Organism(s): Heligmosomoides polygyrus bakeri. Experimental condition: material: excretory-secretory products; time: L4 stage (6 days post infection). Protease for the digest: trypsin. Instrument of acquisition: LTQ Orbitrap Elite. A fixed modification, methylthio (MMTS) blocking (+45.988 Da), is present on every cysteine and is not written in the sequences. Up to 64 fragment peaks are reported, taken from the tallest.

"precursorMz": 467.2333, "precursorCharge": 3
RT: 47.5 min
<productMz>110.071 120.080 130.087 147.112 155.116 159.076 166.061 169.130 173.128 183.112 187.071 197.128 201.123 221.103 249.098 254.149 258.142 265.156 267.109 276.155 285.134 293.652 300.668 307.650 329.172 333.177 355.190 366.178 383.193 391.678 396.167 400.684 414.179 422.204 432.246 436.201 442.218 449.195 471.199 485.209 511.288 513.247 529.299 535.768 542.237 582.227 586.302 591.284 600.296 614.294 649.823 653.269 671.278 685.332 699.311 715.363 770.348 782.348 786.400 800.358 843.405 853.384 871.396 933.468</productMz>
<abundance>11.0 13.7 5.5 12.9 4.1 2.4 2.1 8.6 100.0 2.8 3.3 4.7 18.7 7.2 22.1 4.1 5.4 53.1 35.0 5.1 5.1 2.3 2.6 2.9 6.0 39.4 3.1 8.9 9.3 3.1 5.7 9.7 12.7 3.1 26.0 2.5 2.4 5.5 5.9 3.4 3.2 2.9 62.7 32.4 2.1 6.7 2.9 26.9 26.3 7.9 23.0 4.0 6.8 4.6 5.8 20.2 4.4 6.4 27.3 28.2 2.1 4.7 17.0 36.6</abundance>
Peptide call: TVEHFADAPVGEK, near certain, 99%
Mods: none | Theoretical neutral mass: 1398.6779 Da | Precursor error: +0.1 ppm | Intensity explained: 88% | Cleavages seen: 12 of 12 | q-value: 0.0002 | Organism: Heligmosomoides polygyrus | Order taken from the database: none
Peaks accounted for: y1 = 147.112, y2 = 276.155, y3 = 333.177, y4 = 432.246, y5 = 529.299, y5(2+) = 265.156, y6(2+) = 300.668, y7 = 715.363, y8 = 786.400, y9 = 933.468, y10(2+) = 535.768, y12(2+) = 649.823, b2 = 201.123, b5 = 614.294, b5(2+) = 307.650, b6 = 685.332, b7 = 800.358, b7(2+) = 400.684, b8 = 871.396, b8(2+) = 436.201, y1-17 = 130.087, y2-18 = 258.142, y5-18 = 511.288, y11-18(2+) = 591.284, b2-18 = 183.112, b7-18 = 782.348, b7-18(2+) = 391.678, b8-18 = 853.384, a2 = 173.128, a5 = 586.302, a8 = 843.405, internal-AD-28 = 159.076, internal-AD = 187.071, internal-PV = 197.128, internal-EH-18 = 249.098, internal-PVG = 254.149, internal-EH = 267.109, internal-HF = 285.134, internal-VEH = 366.178, internal-DAPV = 383.193, internal-EHF-18 = 396.167, internal-EHF = 414.179, internal-HFAD = 471.199, internal-VEHF = 513.247, Imm-H = 110.071, Imm-F = 120.080